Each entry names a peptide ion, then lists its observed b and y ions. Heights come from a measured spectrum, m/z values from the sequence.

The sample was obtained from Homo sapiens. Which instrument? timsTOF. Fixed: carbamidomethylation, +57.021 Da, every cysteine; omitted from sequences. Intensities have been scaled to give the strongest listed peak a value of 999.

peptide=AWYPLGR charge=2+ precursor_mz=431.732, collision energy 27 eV
258.124 180 b2
345.224 48 y3
421.187 35 b3
442.277 999 y4
605.341 524 y5
688.345 61 b6
791.420 72 y6

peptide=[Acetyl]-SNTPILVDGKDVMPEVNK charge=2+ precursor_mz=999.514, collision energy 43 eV
360.224 619 y3
586.320 824 y5
767.430 729 b7
882.457 729 b8
1116.572 999 y10
1330.667 777 y12
1412.709 714 b13

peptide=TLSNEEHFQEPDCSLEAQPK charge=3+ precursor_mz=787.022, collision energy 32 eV
244.166 360 y2
343.198 864 y6^2
372.224 500 y3
443.261 375 y4
466.729 269 y8^2
543.746 451 b9^2
545.257 336 b5
572.304 235 y5
572.769 999 y10^2
608.267 730 b10^2
637.290 432 y11^2
656.794 384 b11^2
685.388 192 y6
714.307 428 b12^2
772.420 322 y7
794.323 466 b13^2
811.358 485 b7
837.839 428 b14^2
843.383 451 y14^2
932.451 187 y8
958.427 110 b8
958.902 624 b16^2
994.421 403 b17^2
1029.447 144 y17^2
1047.478 207 y9
1058.450 394 b18^2
1072.963 399 y18^2
1086.485 283 b9
1129.505 442 y19^2
1144.530 480 y10
1215.528 307 b10
1273.573 240 y11
1427.607 279 b12

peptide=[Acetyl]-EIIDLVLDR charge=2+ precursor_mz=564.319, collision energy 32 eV
285.145 738 b2
398.229 302 b3
403.230 608 y3
502.298 189 y4
513.255 236 b4
615.382 290 y5
730.409 999 y6
843.493 384 y7
956.578 224 y8

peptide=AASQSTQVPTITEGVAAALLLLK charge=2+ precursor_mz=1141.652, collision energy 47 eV
358.172 959 b4
445.204 160 b5
546.252 426 b6
674.310 713 b7
773.379 999 b8
812.560 360 y8
870.432 906 b9
968.650 320 y10
971.479 293 b10
1084.563 273 b11
1185.611 486 b12
1198.741 300 y12
1311.825 473 y13
1371.675 473 b14
1412.872 286 y14
1470.743 333 b15
1509.925 260 y15
1608.994 233 y16